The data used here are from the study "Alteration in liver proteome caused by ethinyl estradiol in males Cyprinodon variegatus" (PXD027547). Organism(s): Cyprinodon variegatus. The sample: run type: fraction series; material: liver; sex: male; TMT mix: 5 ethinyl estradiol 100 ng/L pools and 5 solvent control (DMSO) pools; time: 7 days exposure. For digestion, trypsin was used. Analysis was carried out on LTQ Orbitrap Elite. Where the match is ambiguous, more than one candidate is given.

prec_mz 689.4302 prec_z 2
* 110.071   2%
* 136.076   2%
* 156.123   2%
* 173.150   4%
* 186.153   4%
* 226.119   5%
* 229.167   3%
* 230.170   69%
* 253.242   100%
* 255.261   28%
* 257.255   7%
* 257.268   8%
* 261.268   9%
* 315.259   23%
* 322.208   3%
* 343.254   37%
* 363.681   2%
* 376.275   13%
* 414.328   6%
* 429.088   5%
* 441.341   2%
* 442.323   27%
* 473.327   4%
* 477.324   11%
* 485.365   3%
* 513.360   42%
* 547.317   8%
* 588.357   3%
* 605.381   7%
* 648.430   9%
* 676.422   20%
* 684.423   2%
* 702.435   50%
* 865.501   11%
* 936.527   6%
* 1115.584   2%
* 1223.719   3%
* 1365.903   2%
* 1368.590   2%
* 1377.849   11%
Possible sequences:
1. (+229.16)-LVAYPQTK(+229.16) (secure)
PTMs: a TMT 6/10/11-plex tag on the N-terminus and a TMT 6/10/11-plex tag on K8 | Monoisotopic mass: 1376.8433 Da | Precursor error: +1.8 ppm | Cleavages seen: 7 of 7 | Organism: Cyprinodon variegatus | Observed mass: 1376.846 Da | Peptide ends: one end was not made by the enzyme
Interpreted peaks: {"y_1": 376.275, "y_2": 477.324, "y_3": 605.381, "y_4": 702.435, "y_5": 865.501, "y_6": 936.527, "b_1": 343.254, "b_2": 442.323, "b_3": 513.360, "b_4": 676.422, "y_3-NH3": 588.357, "y_4-H2O": 684.423, "a_1": 315.259, "a_2": 414.328, "a_3": 485.365, "a_4": 648.430, "precursor": 1377.849, "internal-PQ": 226.119, "imm Y": 136.076, "intact tag": 230.170}